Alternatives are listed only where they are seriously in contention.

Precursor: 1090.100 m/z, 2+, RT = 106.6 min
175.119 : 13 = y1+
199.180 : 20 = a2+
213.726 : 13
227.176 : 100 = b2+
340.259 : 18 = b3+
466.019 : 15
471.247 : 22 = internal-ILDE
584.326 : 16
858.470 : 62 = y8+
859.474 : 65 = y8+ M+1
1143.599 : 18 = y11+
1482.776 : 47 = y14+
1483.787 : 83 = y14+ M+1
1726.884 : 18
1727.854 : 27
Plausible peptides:
#1 LLILDEPLEAVDPVSGETIR, 0.90
PTMs: none; Formula: C97H163N23O33; Share of listed intensity explained: 84%; Observed mass: 2178.185 Da; Order taken from the database: L4-E6, P7-E9, A10-D12, P13-I19

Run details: The sample under study is from Microbacterium sp. Sample conditions: strain: HG3. The peptides come from proteins digested with trypsin. Run on Q Exactive HF.